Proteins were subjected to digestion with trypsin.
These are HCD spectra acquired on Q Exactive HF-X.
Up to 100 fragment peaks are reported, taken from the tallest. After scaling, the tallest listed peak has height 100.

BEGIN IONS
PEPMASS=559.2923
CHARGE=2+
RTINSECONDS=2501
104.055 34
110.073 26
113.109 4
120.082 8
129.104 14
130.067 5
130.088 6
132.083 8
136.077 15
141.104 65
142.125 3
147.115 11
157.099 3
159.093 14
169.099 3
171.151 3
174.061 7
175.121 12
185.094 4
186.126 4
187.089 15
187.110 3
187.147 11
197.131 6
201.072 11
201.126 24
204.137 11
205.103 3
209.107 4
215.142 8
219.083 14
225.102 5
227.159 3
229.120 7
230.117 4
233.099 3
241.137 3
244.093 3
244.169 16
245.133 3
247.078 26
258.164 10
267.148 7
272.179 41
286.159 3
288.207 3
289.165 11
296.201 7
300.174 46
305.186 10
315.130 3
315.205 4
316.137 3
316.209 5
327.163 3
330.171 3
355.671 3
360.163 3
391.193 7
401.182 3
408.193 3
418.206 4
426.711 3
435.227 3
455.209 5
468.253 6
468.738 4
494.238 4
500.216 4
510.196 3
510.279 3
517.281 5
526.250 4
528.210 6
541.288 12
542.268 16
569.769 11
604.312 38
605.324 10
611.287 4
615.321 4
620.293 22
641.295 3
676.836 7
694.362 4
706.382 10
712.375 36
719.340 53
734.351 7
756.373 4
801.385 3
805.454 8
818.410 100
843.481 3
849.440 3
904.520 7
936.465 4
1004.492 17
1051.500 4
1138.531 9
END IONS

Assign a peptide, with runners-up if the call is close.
{"IWVDSVENR": "99%"}

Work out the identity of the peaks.
y1 at 175.12, y2 at 289.17, y3 at 418.21, y4 at 517.28, y5 at 604.31, y6 at 719.34, y7 at 818.41, y8 at 1004.49, b2 at 300.17, y3-NH3 at 401.18, y7-NH3 at 801.39, y8-NH3²⁺ at 494.24, a2 at 272.18, immonium W at 159.09
Probably mixed in: LTVVTGLSGSGK [z=2] - y1 at 147.12, y2 at 204.14, b2 at 215.14, y5 at 435.23, y8 at 706.38, y9 at 805.45, y10 at 904.52